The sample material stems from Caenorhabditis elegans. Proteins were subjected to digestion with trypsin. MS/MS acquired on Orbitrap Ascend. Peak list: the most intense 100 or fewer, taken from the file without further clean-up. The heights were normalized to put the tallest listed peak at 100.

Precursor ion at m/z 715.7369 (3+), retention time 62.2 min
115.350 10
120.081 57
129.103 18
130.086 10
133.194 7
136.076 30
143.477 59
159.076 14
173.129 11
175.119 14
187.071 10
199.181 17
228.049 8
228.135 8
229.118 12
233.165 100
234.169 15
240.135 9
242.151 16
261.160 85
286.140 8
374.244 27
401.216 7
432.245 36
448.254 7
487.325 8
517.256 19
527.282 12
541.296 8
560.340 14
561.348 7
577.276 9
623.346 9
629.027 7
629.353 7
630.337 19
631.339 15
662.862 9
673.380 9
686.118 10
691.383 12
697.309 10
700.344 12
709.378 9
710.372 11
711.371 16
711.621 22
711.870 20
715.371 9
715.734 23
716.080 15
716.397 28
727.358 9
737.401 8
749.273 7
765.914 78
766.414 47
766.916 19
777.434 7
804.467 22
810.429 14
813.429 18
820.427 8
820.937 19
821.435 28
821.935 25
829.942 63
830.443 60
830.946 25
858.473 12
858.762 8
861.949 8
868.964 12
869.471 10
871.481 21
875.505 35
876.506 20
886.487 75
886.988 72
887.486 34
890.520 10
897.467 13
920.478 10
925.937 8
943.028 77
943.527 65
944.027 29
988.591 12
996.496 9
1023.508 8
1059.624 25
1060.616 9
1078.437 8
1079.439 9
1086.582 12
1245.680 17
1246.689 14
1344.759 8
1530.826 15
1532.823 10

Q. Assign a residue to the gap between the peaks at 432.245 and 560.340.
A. Peak-to-peak difference 128.095; matches lysine (K), residue mass 128.095.

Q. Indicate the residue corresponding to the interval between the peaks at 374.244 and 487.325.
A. Gap 113.081: leucine or isoleucine (L/I), residue mass 113.084.

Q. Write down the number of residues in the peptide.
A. Residue count: 19.

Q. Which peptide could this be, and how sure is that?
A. FLILQGEVE[+57.0215]AIALMKPTSK
Confidence: highly likely

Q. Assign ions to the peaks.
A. y4 at 432.245; y5 at 560.340; y6 at 691.383; y7 at 804.467; y8 at 875.505; y9 at 988.591; y10 at 1059.624; y11 at 1245.680; y11^2 at 623.346; y12 at 1344.759; y13^2 at 737.401; y14 at 1530.826; y14^2 at 765.914; y15^2 at 829.942; y16^2 at 886.487; y17^2 at 943.028; b2 at 261.160; b3 at 374.244; b4 at 487.325; b9 at 1086.582; y1-H2O at 129.103; y1-NH3 at 130.086; y8-NH3 at 858.473; y15-H2O^2 at 820.937; y15-NH3^2 at 821.435; a2 at 233.165; prec^3 at 715.734; internal GE-CO at 159.076; internal GE at 187.071; internal EV at 229.118; internal LQ at 242.151; internal VE[+57.0215] at 286.140; Imm-F at 120.081; a2 isotope at 234.169; y5 isotope at 561.348; y14^2 isotope at 766.414; y14^2 2nd isotope at 766.916; y15-NH3^2 isotope at 821.935; y15^2 isotope at 830.443; y15^2 2nd isotope at 830.946; y8 isotope at 876.506; y16^2 isotope at 886.988; y16^2 2nd isotope at 887.486; y17^2 isotope at 943.527; y17^2 2nd isotope at 944.027; y11 isotope at 1246.689